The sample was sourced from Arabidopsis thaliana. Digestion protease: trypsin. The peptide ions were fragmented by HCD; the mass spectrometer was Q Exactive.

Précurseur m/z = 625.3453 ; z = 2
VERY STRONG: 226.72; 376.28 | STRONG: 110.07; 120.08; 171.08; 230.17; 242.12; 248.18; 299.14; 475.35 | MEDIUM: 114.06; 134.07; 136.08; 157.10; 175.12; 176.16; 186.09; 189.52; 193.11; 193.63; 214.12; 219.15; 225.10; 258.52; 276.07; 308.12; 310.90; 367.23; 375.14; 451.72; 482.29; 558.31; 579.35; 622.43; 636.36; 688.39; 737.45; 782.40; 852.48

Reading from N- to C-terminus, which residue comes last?
It is lysine (K).

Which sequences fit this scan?
* (ac)-AGAGVDDFVK(tmt), probability 0.99

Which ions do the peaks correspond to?
y(1)	376.28
y(2)	475.35
y(3)	622.43
y(4)	737.45
y(5)	852.48
b(1)	114.06
b(2)	171.08
b(3)	242.12
b(4)	299.14
a(3)	214.12
internal GV	157.10
internal GAG	186.09
immonium F	120.08
whole tag	230.17

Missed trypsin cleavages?
No site was missed.